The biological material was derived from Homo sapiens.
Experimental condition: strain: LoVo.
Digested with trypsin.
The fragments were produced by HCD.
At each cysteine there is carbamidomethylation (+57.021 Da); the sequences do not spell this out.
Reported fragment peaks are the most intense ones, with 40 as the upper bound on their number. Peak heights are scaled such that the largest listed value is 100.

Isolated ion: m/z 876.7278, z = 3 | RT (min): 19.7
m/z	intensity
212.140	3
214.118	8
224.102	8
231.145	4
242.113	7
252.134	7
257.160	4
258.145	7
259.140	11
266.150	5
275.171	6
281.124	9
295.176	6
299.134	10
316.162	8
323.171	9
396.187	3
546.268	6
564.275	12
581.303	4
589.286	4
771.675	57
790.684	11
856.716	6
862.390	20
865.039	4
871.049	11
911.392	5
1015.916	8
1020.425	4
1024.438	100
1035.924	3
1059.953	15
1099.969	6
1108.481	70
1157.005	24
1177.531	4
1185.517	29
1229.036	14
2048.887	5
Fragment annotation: y2 275.17 | y15^2 911.39 | y17^2 1024.44 | y18^2 1059.95 | y19^2 1108.48 | y20^2 1157.01 | y20^3 771.68 | y21^2 1185.52 | y21^3 790.68 | y22^2 1229.04 | b2 259.14 | b3 316.16 | b6 581.30 | y2-H2O 257.16 | y2-NH3 258.15 | y17-NH3^2 1015.92 | y19-NH3^2 1099.97 | b2-NH3 242.11 | b3-NH3 299.13 | b4-NH3 396.19 | b6-NH3 564.28 | a2 231.15 | precursor-NH3^3 871.05 | internal GPP 252.13 | internal PPA 266.15 | internal GPPA 323.17
Possible identities:
  (+43.01)-KSGPPAPEEEEEEERQSGNTEQK | 0.90
Modifications: carbamylation on the N-terminus
Elemental formula: C105H166N32O47
Monoisotopic mass: 2627.1583 Da
Backbone bonds with an ion: 8 of 22
Protein match: Sister chromatid cohesion protein PDS5 homolog B (PDS5B, Q9NTI5)
Position in protein: 1318-1340
Order not shown by the fragments: P7-E8, E9-E21, Q22-K23